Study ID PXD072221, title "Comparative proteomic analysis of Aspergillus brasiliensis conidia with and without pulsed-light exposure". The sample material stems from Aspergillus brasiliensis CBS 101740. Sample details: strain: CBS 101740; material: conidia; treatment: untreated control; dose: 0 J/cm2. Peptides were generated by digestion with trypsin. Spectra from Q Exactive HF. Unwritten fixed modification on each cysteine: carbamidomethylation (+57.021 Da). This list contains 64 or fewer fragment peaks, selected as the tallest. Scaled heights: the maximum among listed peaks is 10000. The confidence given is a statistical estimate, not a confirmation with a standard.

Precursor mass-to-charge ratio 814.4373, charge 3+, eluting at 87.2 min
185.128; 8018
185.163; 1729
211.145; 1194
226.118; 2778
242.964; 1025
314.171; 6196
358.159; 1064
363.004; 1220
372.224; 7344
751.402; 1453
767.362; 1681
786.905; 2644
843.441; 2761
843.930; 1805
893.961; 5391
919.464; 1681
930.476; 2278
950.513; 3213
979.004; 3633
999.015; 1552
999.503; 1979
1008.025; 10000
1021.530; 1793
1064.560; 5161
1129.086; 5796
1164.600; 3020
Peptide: LAEIDLTLAQQVAEVVGAPIPQK with a calcium ion in place of two protons (+37.947 Da); the site is not settled
Match probability: 0.40
Observed mass: 2440.290 Da
Peaks accounted for:
1008.03 y19++
185.13 b2+
372.22 y3+
314.17 b3+
1129.09 y21++
893.96 y17++
1064.56 y20++
950.51 y18++
1164.60 y22++
226.12 internal PQ
843.44 y16++
786.91 y15++
999.50 y19-NH3++
999.02 y19-H2O++
211.15 internal PI
358.16 internal EID